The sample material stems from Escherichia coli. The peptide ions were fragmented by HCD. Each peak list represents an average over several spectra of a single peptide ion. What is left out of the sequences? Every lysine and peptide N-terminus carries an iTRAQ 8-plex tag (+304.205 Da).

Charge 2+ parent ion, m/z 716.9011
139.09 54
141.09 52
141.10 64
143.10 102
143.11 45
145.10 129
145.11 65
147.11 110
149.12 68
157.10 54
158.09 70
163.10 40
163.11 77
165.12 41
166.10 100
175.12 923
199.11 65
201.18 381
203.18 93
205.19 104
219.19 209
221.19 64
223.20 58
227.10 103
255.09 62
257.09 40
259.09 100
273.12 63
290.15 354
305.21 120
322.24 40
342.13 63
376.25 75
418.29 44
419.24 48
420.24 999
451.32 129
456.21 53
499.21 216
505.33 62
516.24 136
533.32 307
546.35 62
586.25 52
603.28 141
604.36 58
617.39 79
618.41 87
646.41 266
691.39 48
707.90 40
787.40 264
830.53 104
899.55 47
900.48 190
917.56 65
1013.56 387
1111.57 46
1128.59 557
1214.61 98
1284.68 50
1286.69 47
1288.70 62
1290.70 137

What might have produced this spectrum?
  DLLALSPEDR (confident, 99%)

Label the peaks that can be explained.
420.24 b1, 175.12 y1, 1013.56 y9, 290.15 y2, 533.32 b2, 646.41 b3, 787.40 y7, 499.21 y4-NH3, 900.48 y8, 603.28 y5, 516.24 y4, 305.21 intact tag, 830.53 b5, 227.10 int(PE), 158.09 y1-NH3, 199.11 int(PE-CO), 917.56 b6, 342.13 int(PED), 273.12 y2-NH3, 505.33 a2, 586.25 y5-NH3, 899.55 b6-H2O, 707.90 p-H2O^2+

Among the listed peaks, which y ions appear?
y1, y2, y4, y5, y7, y8 and y9.

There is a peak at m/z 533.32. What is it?
m/z 533.32 represents b2, namely the first 2 residues (DL), charge 1+.